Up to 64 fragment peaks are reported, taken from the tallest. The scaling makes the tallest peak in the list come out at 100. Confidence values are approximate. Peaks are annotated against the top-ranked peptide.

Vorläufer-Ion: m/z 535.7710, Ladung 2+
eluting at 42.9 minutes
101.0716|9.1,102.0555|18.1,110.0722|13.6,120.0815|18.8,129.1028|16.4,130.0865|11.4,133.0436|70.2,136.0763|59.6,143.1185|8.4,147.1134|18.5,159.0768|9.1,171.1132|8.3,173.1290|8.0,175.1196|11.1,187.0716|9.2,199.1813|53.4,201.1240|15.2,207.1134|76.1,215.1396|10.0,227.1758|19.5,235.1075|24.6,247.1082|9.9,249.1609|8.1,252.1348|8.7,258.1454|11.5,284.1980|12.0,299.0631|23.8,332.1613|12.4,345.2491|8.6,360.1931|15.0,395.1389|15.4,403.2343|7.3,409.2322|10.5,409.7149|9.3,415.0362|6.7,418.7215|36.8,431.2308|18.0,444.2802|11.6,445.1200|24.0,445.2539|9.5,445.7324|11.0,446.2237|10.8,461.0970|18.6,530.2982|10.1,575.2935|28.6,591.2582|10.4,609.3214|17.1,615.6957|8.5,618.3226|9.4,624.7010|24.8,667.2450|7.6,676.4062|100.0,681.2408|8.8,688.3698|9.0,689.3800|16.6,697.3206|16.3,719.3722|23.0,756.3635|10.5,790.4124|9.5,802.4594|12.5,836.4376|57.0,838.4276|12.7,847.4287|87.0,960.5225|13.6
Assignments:
| m/z | ion |
|---|---|
| 129.1028 | y1-18 |
| 130.0865 | y1-17 |
| 133.0436 | C(cam) immonium |
| 136.0763 | Y immonium |
| 147.1134 | y1 |
| 207.1134 | a2 |
| 235.1075 | b2 |
| 332.1613 | int(PAY) |
| 345.2491 | y3 |
| 395.1389 | b3 |
| 418.7215 | y7^2 |
| 431.2308 | int(PAYV) |
| 530.2982 | int(PAYVV) |
| 676.4062 | y6 |
| 836.4376 | y7 |
Candidate: AYC[Carbamidomethyl]PAYVVK
Chance of being right: 90%
Mods: carbamidomethylation on C3; Precursor error: +0.7 ppm; Backbone bonds with an ion: 4 of 8; From protein: IgGFc-binding protein (FCGBP, Q9Y6R7); Organism: Homo sapiens; Observed mass: 1069.527 Da; Cleavage: one end was not made by the enzyme; Stretches of unproven order: A1-Y2, P4-Y6

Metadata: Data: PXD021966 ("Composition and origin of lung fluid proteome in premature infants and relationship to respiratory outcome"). The sample derives from Homo sapiens. Sample details: material: tracheal aspirate; clinical group: intubated premature infant with lung injury. The protease here was trypsin. MS2 spectra: HCD, acquired on Q Exactive.